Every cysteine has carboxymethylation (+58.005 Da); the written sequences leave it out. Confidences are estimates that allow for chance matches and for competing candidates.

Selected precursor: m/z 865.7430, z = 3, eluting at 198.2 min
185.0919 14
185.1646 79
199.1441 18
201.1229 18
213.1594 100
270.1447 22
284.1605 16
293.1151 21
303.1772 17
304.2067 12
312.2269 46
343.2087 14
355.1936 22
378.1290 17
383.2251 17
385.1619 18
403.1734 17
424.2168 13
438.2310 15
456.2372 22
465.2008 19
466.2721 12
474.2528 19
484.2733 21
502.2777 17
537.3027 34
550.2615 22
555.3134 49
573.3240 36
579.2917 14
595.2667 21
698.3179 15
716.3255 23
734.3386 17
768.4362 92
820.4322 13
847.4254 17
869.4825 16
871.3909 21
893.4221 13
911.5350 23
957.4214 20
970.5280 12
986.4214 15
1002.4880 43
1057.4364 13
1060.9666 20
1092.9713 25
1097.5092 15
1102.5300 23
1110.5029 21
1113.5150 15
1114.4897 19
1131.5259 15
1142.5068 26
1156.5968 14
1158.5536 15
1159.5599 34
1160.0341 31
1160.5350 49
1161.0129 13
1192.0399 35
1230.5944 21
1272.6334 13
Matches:
  IVVVAEQRPDASEEDSFQWM(ox)SR - probable, 90%
PTMs: oxidation on M20 | Formula: C111H171N31O39S | Theoretical neutral mass: 2594.2071 Da | Mass error: +0.0 ppm | Bonds covered: 6 of 21 | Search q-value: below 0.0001 | Order not fixed by the main ion series: I1-V2, E6-D15, S16-Q18, W19-R22
Assignments:
213.1594 → b2
185.1646 → a2
1160.5350 → y20-CH4SO(2+) iso1
312.2269 → b3
1192.0399 → y20(2+)
1160.0341 → y20-CH4SO(2+)
1142.5068 → y19(2+)
1092.9713 → y18(2+)
595.2667 → y4
1110.5029 → y19-CH4SO(2+)
957.4214 → y7
1060.9666 → y18-CH4SO(2+)
1158.5536 → b20-H2O(2+)
893.4221 → y7-CH4SO
1057.4364 → y17(2+)

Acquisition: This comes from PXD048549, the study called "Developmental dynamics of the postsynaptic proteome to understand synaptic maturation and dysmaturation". Organisms in this study: Callithrix jacchus and Mus musculus. Experimental condition: health: normal; time: adult; extract: postsynaptic density fraction. Proteins were digested with trypsin. Which instrument and fragmentation? Q Exactive HF-X and HCD.